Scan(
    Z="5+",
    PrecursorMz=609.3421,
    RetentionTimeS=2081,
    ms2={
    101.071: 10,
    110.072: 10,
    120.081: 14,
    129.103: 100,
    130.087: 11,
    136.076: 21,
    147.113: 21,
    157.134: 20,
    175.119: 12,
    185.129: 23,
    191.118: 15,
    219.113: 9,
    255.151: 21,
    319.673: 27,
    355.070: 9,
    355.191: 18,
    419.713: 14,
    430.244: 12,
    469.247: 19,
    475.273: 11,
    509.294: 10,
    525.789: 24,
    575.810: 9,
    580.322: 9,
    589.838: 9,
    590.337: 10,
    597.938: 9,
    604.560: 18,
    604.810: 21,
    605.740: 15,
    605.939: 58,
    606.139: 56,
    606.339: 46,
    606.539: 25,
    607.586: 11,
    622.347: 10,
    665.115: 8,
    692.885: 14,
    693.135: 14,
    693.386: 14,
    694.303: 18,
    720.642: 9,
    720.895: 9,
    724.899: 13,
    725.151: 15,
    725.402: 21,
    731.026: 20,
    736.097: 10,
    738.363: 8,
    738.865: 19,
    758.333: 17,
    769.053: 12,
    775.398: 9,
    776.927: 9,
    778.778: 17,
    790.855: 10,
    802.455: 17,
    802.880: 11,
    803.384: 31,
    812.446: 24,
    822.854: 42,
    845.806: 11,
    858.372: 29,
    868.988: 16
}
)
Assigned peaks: 101.071 = Q immonium; 110.072 = H immonium; 129.103 = y1-H2O; 130.087 = y1-NH3; 147.113 = y1; 255.151 = b4++; 319.673 = b5++; 355.191 = b6++; 419.713 = b7++; 469.247 = b8++; 475.273 = y11+++; 509.294 = b4; 525.789 = b9++; 589.838 = b10++; 590.337 = b10++ 13C; 605.740 = p-H2O^5; 605.939 = p-NH3^5; 606.139 = p-NH3^5 13C; 606.339 = p-NH3^5 13C2; 606.539 = p-NH3^5 13C3; 622.347 = y15+++; 776.927 = y12++; 778.778 = y19+++; 802.455 = y20+++; 812.446 = y13++; 868.988 = y14++
Top hit: RKSHEAEVLKQLAEKREHEKEVLQK
Assignment confidence: confident
Other candidates: none in contention
Modifications: none | Chemical formula: C131H224N42O41 | Theoretical neutral mass: 3041.6734 Da | Backbone bonds with an ion: 12 of 24 | Protein: Stathmin (STMN1, P16949) | Residues: 61-85 | Protein's organism: Homo sapiens | Precursor neutral mass: 3041.674 Da | Residues the ladder does not order: R1-H4, K15-Q24

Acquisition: Origin (species): Homo sapiens. The sample: strain: K562; material: cytoplasmic fraction; extract: total protein; method: nanoLC-MS/MS Q Exactive Plus, data-dependent; fraction: unfractionated. Proteins were cut into peptides with trypsin. The spectra were recorded with HCD fragmentation.